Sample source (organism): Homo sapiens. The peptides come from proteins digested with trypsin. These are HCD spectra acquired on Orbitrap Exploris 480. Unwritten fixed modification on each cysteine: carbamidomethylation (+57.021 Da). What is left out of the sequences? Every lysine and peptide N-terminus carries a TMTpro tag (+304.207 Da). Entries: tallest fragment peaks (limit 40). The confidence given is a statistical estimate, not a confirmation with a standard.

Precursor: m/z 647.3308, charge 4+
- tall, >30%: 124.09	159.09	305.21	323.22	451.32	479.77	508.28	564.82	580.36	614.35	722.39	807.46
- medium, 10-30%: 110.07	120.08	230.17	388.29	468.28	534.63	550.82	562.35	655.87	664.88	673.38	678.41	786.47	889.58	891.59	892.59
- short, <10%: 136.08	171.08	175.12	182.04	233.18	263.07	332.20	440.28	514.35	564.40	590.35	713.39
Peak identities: y1+ 451.32; y2+ 580.36; b1+ 468.28; b3+ 678.41; b4+ 807.46; b8++ 614.35; b9++ 664.88; b10++ 722.39; y2-H2O+ 562.35; b9-H2O++ 655.87; b10-H2O++ 713.39; a1+ 440.28; int. DM(+15.99) 263.07; Imm-H 110.07; Imm-Y 136.08; Imm-W 159.09; cleaved tag 305.21
Best candidate: YPIEHGIITN(+0.98)WDDM(+15.99)EK [more likely than not, 75%] / YPIEHGIITN(+0.98)W(+15.99)DDMEK [less likely, 25%]
The site of the modification is ambiguous.
Measured neutral mass: 2585.294 Da